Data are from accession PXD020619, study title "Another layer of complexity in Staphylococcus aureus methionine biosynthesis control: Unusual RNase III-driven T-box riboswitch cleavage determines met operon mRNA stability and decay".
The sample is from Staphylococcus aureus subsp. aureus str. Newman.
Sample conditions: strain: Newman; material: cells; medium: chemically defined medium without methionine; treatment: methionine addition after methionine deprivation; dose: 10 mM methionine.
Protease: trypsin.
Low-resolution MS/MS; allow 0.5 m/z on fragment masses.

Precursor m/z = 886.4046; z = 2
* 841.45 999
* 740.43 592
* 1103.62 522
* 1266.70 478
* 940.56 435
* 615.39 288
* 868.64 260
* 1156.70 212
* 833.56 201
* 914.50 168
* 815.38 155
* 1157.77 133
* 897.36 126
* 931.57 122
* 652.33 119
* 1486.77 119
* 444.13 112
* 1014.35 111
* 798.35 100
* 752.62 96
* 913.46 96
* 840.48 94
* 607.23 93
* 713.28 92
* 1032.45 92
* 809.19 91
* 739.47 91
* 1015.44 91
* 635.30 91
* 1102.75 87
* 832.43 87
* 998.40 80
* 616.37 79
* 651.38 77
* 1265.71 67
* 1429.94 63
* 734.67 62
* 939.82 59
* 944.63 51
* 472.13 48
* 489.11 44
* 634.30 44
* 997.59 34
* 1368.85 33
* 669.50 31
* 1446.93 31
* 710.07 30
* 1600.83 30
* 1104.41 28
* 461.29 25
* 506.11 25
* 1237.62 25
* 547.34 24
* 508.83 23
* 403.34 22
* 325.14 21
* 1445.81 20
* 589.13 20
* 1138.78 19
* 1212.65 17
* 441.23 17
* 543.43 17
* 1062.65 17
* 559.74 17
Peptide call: NGNGYYYVTPNSDTAK[Label:13C(6)15N(2)]
ID confidence: firm
Chemical formula: C71[13C]6H110N18[15N]2O28 | Calculated mass: 1770.7940 Da | Precursor error: +0.3 ppm | Matched intensity: 56% | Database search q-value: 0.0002
Assigned peaks: b4-H2O at 325.14, b5-NH3 at 489.11, b6-H2O at 651.38, b6-NH3 at 652.33, b6 at 669.50, y7 at 740.43, b7-NH3 at 815.38, b7 at 832.43, y8 at 841.45, b8-H2O at 913.46, b8-NH3 at 914.50, b8 at 931.57, y9 at 940.56, b9 at 1032.45, y10 at 1103.62, y11 at 1266.70, b13 at 1445.81, y13 at 1486.77, y14 at 1600.83